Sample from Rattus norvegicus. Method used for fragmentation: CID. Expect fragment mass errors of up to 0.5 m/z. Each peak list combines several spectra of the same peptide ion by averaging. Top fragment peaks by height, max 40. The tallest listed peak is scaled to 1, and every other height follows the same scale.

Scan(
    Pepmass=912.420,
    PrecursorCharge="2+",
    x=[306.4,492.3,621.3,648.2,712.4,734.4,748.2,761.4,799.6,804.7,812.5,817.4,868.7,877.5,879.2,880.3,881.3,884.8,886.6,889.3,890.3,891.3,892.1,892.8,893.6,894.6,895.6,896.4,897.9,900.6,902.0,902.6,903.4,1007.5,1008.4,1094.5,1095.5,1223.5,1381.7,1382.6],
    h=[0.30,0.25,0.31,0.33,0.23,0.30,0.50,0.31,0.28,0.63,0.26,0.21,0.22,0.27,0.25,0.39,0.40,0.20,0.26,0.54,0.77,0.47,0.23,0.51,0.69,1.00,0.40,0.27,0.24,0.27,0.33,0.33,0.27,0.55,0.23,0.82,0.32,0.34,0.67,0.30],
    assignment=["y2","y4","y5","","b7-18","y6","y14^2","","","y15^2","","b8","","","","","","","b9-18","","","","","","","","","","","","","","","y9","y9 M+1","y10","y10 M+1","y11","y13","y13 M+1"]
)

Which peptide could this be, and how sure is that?
SELLGTESSGELEADMR
Certainty: 99%

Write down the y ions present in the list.
y2, y4, y5, y6, y9, y10, y11, y13, y14 and y15.

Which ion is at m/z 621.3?
The ion y5 accounts for m/z 621.3: the last 5 residues (EADMR), charge 1+.

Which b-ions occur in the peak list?
b8.